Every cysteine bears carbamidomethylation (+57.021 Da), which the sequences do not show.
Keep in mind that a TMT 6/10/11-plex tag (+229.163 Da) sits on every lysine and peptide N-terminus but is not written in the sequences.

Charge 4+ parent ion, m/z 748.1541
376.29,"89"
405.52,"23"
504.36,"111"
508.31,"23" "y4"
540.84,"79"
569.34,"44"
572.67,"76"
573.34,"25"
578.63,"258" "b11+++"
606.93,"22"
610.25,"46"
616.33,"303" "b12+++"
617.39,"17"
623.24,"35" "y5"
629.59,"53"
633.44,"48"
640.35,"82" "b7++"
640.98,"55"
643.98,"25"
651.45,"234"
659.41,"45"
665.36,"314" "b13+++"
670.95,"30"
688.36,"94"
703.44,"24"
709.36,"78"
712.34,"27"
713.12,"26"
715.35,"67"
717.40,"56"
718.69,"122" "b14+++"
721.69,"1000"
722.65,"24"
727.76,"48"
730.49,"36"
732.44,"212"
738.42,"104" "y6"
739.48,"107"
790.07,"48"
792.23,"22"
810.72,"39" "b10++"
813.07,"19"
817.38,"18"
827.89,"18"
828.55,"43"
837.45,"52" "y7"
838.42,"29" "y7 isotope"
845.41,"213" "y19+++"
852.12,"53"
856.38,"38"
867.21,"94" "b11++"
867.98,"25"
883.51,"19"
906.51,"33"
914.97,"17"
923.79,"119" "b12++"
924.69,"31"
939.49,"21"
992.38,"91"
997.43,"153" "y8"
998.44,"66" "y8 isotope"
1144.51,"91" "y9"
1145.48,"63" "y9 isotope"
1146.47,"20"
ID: IIHTDIKPENILM[Oxidation]CVDDAYVR (99%)
Formula: C126[13C]8H219N31[15N]2O39S2; Intensity explained: 39%; Cleavages seen: 10 of 20; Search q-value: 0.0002; Precursor neutral mass: 2988.587 Da

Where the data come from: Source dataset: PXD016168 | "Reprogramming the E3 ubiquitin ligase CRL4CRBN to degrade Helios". Sampled organism(s): Homo sapiens. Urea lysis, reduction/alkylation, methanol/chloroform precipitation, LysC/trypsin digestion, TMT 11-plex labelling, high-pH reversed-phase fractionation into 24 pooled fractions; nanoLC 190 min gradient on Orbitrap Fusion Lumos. Recorded for this sample: run type: fraction series; strain: Jurkat; material: cells; health: T-cell acute lymphoblastic leukemia cell line; time: 4 hours; tmt channels: vehicle (DMSO) x3, ALV1 1 µM, ALV2 1 µM; fraction: 9. Protease: trypsin. The measurements used Orbitrap Fusion Lumos as the mass spectrometer and CID for fragmentation. Fragment m/z values are accurate only to about 0.5.